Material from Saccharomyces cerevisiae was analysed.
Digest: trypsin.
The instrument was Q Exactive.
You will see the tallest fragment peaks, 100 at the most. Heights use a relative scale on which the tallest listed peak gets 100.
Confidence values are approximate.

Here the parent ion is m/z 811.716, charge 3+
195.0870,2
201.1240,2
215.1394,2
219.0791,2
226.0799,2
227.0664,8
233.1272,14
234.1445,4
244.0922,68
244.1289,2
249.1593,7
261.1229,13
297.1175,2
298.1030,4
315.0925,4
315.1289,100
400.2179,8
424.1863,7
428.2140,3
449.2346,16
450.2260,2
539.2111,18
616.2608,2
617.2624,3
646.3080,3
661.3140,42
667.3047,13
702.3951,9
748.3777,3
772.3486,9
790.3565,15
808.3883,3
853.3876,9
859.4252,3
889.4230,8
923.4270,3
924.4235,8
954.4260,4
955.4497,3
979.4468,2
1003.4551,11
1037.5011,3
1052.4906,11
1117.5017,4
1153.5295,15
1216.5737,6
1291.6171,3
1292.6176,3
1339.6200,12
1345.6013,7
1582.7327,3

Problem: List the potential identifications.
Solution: DQAIPYYDKWTYVEPDSQSK (99%)

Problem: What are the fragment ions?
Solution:
- b2-H2O, 226.0799
- b2-NH3, 227.0664
- internal-PY-CO, 233.1272
- y2, 234.1445
- b2, 244.0922
- internal-DK, 244.1289
- internal-PY, 261.1229
- b3-H2O, 297.1175
- b3-NH3, 298.1030
- b3, 315.1289
- a4, 400.2179
- internal-PYY, 424.1863
- b4, 428.2140
- y4, 449.2346
- internal-PYYD, 539.2111
- y6, 661.3140
- internal-PYYDK, 667.3047
- y7-H2O, 772.3486
- y7, 790.3565
- internal-PYYDKW, 853.3876
- y8, 889.4230
- y16^2, 1003.4551
- y9, 1052.4906
- y10, 1153.5295
- y11, 1339.6200
- y13, 1582.7327